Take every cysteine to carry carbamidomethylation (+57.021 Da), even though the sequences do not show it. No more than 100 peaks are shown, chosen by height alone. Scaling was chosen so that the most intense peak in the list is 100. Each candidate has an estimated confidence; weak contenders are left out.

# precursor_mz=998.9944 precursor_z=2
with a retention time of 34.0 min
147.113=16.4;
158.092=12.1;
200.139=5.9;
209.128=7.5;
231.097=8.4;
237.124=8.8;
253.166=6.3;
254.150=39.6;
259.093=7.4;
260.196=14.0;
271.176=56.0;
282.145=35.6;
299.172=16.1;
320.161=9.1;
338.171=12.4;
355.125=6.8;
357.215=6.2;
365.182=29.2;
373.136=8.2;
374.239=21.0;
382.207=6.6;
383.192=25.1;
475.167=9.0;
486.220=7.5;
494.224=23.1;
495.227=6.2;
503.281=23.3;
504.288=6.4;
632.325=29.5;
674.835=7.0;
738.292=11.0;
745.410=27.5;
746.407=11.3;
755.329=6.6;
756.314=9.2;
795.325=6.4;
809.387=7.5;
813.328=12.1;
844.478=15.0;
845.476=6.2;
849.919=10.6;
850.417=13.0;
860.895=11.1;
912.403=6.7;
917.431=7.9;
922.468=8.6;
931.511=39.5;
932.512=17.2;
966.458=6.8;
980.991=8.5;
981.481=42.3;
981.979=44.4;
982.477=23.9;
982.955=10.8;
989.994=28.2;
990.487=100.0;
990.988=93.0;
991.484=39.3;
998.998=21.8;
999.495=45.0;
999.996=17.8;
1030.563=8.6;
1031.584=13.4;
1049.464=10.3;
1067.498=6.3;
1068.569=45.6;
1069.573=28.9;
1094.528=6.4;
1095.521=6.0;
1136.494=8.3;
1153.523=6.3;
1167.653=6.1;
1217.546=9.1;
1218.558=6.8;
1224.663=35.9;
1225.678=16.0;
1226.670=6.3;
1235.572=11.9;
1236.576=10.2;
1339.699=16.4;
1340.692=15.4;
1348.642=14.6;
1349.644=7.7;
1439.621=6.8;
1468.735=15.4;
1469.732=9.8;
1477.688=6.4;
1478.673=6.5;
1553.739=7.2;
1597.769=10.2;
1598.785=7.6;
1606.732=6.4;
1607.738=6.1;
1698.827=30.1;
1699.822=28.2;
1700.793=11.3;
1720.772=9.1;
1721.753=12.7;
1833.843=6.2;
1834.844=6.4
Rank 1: no peptide assigned
Measured neutral mass: 1995.974 Da

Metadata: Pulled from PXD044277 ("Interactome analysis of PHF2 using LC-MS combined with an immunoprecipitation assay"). Biological source: Homo sapiens. HepG2 cells transfected with Flag/SBP-PHF2; anti-Flag or streptavidin affinity pull-down; SDS-PAGE, in-gel reduction, alkylation and trypsin digestion; nanoLC (Easy nLC-1000) Q Exactive, data-dependent top-20 MS/MS, 70 min gradient. Conditions of this sample: strain: HepG2; material: cells; genotype: overexpression of Flag/SBP-tagged PHF2; extract: streptavidin affinity pull-down; treatment: bait: Flag/SBP-PHF2. Proteolytic enzyme: trypsin. Precursors were fragmented using HCD; instrument: Q Exactive.